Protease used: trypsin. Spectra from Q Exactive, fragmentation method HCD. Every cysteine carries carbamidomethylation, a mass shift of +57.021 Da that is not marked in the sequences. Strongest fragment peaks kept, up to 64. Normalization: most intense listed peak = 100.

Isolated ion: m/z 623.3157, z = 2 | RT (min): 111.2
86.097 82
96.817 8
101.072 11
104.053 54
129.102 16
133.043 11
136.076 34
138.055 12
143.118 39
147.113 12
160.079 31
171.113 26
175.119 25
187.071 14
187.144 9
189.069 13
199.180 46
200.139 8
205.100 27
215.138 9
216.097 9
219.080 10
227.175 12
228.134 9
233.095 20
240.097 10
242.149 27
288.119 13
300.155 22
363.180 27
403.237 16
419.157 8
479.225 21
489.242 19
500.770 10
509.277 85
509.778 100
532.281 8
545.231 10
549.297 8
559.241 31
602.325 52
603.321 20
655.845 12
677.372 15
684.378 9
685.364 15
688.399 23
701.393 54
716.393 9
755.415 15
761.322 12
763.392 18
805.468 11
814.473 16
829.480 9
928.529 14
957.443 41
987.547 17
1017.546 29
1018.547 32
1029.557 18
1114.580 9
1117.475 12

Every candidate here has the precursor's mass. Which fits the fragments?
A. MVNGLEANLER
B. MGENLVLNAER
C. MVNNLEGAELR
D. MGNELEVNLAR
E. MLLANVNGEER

Select B (MGENLVLNAER).

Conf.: 99%
Labelled peaks: 86.097 imm. L/I; 104.053 imm. M; 175.119 y1; 189.069 b2; 489.242 y4; 545.231 b5; 602.325 y5; 684.378 y6-NH3; 701.393 y6; 814.473 y7; 928.529 y8; 1114.580 y10